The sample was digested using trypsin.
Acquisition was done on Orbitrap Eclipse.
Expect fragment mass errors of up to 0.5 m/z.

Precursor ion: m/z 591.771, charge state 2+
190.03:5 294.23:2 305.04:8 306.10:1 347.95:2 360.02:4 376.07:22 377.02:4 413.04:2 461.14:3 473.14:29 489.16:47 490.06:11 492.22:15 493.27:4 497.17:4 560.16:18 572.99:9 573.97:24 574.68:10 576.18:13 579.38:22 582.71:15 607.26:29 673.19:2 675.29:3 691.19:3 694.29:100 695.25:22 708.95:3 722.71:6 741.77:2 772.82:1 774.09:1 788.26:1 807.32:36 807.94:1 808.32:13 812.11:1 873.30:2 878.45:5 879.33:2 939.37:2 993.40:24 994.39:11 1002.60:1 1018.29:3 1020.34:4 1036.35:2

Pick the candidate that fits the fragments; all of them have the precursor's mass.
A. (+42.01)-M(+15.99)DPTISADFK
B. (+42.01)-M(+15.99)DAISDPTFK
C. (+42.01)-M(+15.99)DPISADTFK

(B)
Matched ions (b and y): 8 for A, 17 for B and 9 for C.

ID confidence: 99%
Peaks accounted for:
y(4): 492.22
y(5): 607.26
y(6): 694.29
y(7): 807.32
y(8): 878.45
y(9): 993.40
y(9)^2: 497.17
b(1): 190.03
b(2): 305.04
b(3): 376.07
b(4): 489.16
b(5): 576.18
b(6): 691.19
b(7): 788.26
b(9): 1036.35
b(6)-H2O: 673.19
b(9)-H2O: 1018.29
a(4): 461.14
parent-H2O^2: 582.71
b(3) iso1: 377.02
b(4) iso1: 490.06
y(4) iso1: 493.27
y(6) iso1: 695.25
y(8) iso1: 879.33
y(9) iso1: 994.39